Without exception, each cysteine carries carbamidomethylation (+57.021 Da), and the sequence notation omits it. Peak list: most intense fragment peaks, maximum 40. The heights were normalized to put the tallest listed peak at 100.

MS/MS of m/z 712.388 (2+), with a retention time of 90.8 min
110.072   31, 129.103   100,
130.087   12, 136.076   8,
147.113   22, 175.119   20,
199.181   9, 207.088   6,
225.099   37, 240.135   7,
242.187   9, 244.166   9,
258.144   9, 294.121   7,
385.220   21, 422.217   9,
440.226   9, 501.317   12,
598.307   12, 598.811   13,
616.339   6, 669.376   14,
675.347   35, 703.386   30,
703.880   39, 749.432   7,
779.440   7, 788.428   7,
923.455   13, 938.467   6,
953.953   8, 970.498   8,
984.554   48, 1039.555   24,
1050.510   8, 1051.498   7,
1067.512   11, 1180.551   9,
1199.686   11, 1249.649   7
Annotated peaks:
- y1+ +K, 147.113
- y6+, 675.347
- y7+ +L, 788.428
- y9+ +PV, 984.554
- y11+ +SK, 1199.686
- b2+ +HS, 225.099
- b4+ +SK, 440.226
- b7+ +PVL, 749.432
- y1-H2O+, 129.103
- y1-NH3+, 130.087
- b2-H2O+, 207.088
- b3-H2O+, 294.121
- b4-H2O+, 422.217
- prec-H2O++, 703.386
- prec-NH3++, 703.880
- H immonium, 110.072
Peptide candidates:
  HSSKPVLPTSGWK	90%
Formula: C65H102N18O18; Intensity explained: 61%; Bonds covered: 5 of 12; Species: Homo sapiens; Order not shown by the fragments: H1-S2, S3-K4, P5-V6, P8-W12

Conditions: Organism(s): Homo sapiens. Recorded for this sample: material: cell line; strain: PEO1. The digesting enzyme was trypsin. The spectra were recorded with HCD fragmentation.